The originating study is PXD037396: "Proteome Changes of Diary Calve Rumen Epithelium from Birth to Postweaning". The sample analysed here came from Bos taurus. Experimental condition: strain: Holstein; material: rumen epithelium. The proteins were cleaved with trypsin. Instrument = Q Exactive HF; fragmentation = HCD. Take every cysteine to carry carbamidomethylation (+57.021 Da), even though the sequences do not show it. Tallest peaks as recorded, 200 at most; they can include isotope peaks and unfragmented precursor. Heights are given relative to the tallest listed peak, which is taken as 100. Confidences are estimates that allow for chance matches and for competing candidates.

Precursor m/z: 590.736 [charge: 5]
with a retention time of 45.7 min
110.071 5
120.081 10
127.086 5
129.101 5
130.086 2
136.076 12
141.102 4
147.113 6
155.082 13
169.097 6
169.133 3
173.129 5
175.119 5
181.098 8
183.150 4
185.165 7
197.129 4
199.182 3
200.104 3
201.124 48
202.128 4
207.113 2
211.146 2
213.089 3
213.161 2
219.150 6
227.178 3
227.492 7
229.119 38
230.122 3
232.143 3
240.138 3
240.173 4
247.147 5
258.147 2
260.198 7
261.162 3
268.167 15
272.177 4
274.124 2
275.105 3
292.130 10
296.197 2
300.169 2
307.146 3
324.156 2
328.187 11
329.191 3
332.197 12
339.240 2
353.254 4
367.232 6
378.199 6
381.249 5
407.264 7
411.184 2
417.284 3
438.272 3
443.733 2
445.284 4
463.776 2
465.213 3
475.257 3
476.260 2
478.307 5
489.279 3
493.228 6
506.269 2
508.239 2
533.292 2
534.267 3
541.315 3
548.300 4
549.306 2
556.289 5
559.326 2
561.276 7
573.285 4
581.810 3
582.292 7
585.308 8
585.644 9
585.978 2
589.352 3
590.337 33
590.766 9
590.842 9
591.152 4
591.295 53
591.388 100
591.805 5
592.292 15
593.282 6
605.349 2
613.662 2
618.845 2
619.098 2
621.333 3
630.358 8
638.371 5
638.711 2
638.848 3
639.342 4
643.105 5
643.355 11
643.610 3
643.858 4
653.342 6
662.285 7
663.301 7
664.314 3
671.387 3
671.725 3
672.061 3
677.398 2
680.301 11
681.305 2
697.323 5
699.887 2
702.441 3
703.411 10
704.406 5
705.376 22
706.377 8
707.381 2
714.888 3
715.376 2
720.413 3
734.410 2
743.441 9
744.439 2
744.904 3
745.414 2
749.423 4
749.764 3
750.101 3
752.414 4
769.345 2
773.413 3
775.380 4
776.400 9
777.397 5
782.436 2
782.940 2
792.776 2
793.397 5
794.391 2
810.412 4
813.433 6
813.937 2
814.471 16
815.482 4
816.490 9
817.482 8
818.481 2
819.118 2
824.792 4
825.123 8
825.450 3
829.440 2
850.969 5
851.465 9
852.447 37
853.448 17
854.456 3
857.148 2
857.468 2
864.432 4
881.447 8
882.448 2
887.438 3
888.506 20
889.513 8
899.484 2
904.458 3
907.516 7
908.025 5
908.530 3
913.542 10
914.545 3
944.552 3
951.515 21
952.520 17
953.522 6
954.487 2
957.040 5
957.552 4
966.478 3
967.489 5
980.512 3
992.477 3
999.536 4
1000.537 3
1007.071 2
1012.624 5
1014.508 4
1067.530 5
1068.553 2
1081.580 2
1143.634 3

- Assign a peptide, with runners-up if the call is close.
  GPILPPESFVVLHRPTQHQILTNLSR
Confidence: 99%

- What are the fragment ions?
  268.167 b3, 155.082 b2, 120.081 immonium F, 703.411 y6, 851.465 y14 2+ 13C, 816.490 y7, 825.123 y21 3+ 13C, 907.516 y15 2+, 957.040 y16 2+, 850.969 y14 2+, 110.071 immonium H, 908.025 y15 2+ 13C, 175.119 y1, 478.307 b5, 127.086 a2, 704.406 b7, 381.249 b4, 638.371 y16 3+, 824.792 y21 3+, 240.173 a3, 353.254 a4, 749.423 y19 3+, 671.725 y17 3+ 13C, 671.387 y17 3+, 749.764 y19 3+ 13C, 825.450 y21 3+ 13C2, 720.413 y18 3+, 908.530 y15 2+ 13C2, 944.552 y8, 489.279 y4, 773.413 b8-H2O, 672.061 y17 3+ 13C2, 541.315 y9 2+, 750.101 y19 3+ 13C2, 857.148 y22 3+, 782.940 y13 2+ 13C, 463.776 y8-H2O 2+, 638.711 y16 3+ 13C, 605.349 y10 2+, 782.436 y13 2+
Probably mixed in: DIVFLVDGSSK (2+, m/z 590.32): 147.113 y1, 229.119 b2, 328.187 b3, 378.199 y4, 475.257 b4, 493.228 y5, 592.292 y6, 705.376 y7, 852.447 y8, 951.515 y9